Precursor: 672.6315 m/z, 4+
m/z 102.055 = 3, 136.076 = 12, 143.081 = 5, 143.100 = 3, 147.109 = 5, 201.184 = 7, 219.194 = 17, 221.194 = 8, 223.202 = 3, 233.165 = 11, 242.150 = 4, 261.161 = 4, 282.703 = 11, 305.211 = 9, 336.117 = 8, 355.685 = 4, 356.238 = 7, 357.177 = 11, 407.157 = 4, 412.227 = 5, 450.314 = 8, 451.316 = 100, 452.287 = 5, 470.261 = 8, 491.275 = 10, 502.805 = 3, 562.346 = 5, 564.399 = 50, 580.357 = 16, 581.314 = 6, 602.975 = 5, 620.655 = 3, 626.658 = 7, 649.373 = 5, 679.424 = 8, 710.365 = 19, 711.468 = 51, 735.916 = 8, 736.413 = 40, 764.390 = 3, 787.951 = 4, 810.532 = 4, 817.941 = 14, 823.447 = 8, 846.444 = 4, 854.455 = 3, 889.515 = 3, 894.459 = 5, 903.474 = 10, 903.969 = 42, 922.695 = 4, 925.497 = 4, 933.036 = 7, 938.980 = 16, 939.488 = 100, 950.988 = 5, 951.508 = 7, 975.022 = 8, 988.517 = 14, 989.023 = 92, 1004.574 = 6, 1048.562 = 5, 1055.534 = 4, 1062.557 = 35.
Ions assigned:
* 451.316 = y1
* 939.488 = b11++
* 989.023 = b12++
* 711.468 = y3
* 564.399 = y2
* 903.969 = b10++
* 736.413 = b7++
* 1062.557 = b13++
* 710.365 = b3
* 817.941 = b8++
* 136.076 = Y immonium
* 282.703 = y2++
* 233.165 = internal FL-CO
* 305.211 = tag ion
* 823.447 = b4
* 336.117 = internal YGD
* 356.238 = y3++
* 933.036 = y11++
* 581.314 = b2
* 562.346 = internal EK[+304.2054]
* 810.532 = y4
* 261.161 = internal FL
* 846.444 = b9++
* 407.157 = internal YGDA
* 102.055 = E immonium
* 889.515 = y10++
Putative IDs:
* [+304.2054]-FEELSEK[+304.2054]YGDAVFLK[+304.2054] (high)
Modified residues: an iTRAQ 8-plex tag on the N-terminus, an iTRAQ 8-plex tag on K7 and an iTRAQ 8-plex tag on K15
Chemical formula: C104[13C]21H195N26[15N]3O35
Theoretical neutral mass: 2686.4986 Da
Precursor error: -0.6 ppm
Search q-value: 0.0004
Protein's organism: Phaeodactylum tricornutum
Precursor neutral mass: 2686.497 Da
Order not shown by the fragments: F1-E2, E6-K7

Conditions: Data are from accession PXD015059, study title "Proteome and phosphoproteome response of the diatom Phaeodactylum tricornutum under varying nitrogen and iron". Species sampled: Phaeodactylum tricornutum. Sample conditions: material: cells. Protein cleavage by trypsin. Spectrometer: LTQ Orbitrap Velos.